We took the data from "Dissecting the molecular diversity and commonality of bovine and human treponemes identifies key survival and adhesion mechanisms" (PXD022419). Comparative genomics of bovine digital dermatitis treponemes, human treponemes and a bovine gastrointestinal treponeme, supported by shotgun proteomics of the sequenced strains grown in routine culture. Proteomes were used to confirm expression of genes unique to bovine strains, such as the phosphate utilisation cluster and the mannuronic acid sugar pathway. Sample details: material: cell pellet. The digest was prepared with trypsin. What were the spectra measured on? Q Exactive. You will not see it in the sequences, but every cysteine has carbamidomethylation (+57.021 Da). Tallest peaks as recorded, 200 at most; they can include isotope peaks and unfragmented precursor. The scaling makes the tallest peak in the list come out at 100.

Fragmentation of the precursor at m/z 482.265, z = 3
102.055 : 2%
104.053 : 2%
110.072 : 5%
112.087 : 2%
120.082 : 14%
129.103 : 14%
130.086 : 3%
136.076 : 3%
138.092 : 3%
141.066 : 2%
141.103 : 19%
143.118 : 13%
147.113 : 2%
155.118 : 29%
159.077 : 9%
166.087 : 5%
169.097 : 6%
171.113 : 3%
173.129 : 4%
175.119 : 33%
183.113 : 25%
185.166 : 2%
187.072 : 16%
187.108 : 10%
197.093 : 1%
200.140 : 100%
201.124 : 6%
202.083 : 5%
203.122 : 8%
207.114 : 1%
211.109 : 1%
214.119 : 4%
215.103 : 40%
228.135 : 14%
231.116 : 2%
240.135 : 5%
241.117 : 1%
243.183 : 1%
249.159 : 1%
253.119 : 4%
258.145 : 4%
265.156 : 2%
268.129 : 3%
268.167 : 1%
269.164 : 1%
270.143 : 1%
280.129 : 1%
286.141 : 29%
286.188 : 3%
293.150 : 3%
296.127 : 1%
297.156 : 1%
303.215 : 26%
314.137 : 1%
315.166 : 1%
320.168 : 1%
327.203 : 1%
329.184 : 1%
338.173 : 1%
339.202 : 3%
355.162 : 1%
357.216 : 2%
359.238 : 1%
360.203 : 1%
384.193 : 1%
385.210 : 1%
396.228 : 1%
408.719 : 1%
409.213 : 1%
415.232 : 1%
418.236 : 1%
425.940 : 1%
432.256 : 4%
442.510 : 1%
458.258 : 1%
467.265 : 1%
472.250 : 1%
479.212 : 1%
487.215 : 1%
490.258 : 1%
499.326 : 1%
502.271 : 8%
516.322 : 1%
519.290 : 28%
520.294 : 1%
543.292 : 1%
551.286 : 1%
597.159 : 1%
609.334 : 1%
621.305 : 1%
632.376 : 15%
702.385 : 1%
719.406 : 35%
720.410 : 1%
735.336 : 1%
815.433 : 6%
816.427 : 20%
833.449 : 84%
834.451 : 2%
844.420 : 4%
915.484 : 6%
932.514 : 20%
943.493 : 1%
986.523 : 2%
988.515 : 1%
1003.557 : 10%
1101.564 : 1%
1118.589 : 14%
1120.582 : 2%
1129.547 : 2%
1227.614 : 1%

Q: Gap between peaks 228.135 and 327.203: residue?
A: Subtraction gives 99.068, which matches the residue mass of valine (V) (99.068).

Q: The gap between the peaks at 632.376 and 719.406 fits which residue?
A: The two peaks differ by 87.030; this matches serine (S), residue mass 87.032.

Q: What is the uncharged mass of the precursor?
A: 1443.773 Da, from (m/z − 1.00728) × 3.

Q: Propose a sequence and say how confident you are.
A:
1) NIVDAVNSLSEKR, probability 0.99

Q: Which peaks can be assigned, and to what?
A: 102.055 imm. E; 112.087 imm. R-NH3; 143.118 int. AV-CO; 159.077 int. DA-CO; 171.113 int. AV; 173.129 int. SL-CO; 175.119 y1+; 183.113 int. SL-H2O; 187.072 int. DA; 187.108 int. VD-CO; 200.140 a2+; 201.124 int. SL; 202.083 int. NS; 211.109 b2-NH3+; 214.119 int. VN; 215.103 int. VD; 228.135 b2+; 240.135 int. EK-H2O; 258.145 int. EK; 286.141 int. VDA; 286.188 y2-NH3+; 297.156 int. NSL-H2O; 303.215 y2+; 315.166 int. NSL; 327.203 b3+; 360.203 y6++; 385.210 int. VDAV; 408.719 y7-NH3++; 415.232 y3-NH3+; 432.256 y3+; 519.290 y4+; 520.294 y4+ isotope; 551.286 y10-NH3++; 609.334 y11++; 632.376 y5+; 702.385 y6-NH3+; 719.406 y6+; 720.410 y6+ isotope; 815.433 y7-H2O+; 816.427 y7-NH3+; 833.449 y7+; 834.451 y7+ isotope; 915.484 y8-NH3+; 932.514 y8+; 986.523 y9-NH3+; 1003.557 y9+; 1101.564 y10-NH3+; 1118.589 y10+

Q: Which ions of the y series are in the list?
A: y1, y2, y3, y4, y5, y6, y7, y8, y9, y10 and y11.